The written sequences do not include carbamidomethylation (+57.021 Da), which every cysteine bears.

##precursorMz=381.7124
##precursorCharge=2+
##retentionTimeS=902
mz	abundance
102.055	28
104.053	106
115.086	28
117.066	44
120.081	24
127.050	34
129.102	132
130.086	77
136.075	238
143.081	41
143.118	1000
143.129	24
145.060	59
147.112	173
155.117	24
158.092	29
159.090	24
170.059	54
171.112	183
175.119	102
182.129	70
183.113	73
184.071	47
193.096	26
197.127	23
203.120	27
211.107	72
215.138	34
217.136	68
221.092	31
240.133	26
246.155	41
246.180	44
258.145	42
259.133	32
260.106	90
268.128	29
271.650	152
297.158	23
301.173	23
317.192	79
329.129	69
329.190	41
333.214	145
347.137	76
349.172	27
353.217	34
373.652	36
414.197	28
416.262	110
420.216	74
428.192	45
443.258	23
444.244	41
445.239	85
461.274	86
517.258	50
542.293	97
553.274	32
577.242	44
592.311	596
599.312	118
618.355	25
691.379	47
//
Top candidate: AVMQSVK (prob. 99%)
Modified residues: none | Molecular formula: C32H59N9O10S | Monoisotopic mass: 761.4106 Da | Mass error: -0.4 ppm | Matched intensity: 53% | Bond coverage: 6 of 6 | Protein: Aminopeptidase (AXG93_1193s1200, A0A176WNE6) | Organism: Marchantia polymorpha | Precursor neutral mass: 761.410 Da | Order not shown by the fragments: none
Peak annotations: [(143.12, "a(2)"), (592.31, "y(5)"), (171.11, "b(2)"), (147.11, "y(1)"), (333.21, "y(3)"), (129.10, "y(1)-H2O"), (104.05, "M immonium"), (260.11, "int(MQ)"), (461.27, "y(4)"), (130.09, "y(1)-NH3"), (347.14, "int(MQS)"), (329.13, "int(MQS-H2O)"), (691.38, "y(6)"), (246.18, "y(2)"), (444.24, "y(4)-NH3"), (443.26, "y(4)-H2O")]

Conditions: The sample was sourced from Marchantia polymorpha. The enzyme used for digestion was trypsin. The measurements used Q Exactive Plus as the mass spectrometer and HCD for fragmentation.